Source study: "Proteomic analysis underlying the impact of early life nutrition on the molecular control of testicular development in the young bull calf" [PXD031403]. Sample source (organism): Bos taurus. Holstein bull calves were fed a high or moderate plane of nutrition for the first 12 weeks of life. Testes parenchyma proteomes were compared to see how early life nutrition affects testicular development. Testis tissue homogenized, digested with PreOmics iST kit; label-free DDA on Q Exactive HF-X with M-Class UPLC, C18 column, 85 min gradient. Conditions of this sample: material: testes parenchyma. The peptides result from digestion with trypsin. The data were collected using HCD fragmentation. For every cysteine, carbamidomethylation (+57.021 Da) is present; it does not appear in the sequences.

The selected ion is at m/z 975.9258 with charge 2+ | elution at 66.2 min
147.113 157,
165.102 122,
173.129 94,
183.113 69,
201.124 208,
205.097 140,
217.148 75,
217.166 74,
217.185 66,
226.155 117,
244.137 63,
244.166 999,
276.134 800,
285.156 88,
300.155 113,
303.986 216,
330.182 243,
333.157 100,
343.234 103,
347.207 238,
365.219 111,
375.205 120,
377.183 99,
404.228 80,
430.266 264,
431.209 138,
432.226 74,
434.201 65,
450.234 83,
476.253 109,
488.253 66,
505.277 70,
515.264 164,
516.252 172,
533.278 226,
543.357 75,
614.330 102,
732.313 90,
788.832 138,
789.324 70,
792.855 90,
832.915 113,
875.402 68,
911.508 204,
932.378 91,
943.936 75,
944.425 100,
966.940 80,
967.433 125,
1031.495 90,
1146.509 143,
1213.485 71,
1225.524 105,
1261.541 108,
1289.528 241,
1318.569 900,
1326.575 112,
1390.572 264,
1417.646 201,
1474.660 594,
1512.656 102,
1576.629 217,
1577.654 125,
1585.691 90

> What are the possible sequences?
1. FGAVWTGDNAAEWDHM[Oxidation]K 0.99

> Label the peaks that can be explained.
276.13 is b3, 1390.57 is y12, 1289.53 is y11, 347.21 is a4, 1576.63 is y13, 147.11 is y1, 205.10 is b2, 788.83 is y13(2+), 431.21 is y3, 375.21 is b4, 1326.58 is y12-CH4SO, 1225.52 is y11-CH4SO, 1512.66 is y13-CH4SO, 732.31 is y5
Further peaks fit a co-eluting peptide: VTFQGVGDDDEDEISVPK (2+), giving 201.12 is b2, 244.17 is y2, 343.23 is y3, 430.27 is y4, 476.25 is b4, 1031.50 is y9, 1261.54 is y11, 1318.57 is y12, 1474.66 is y14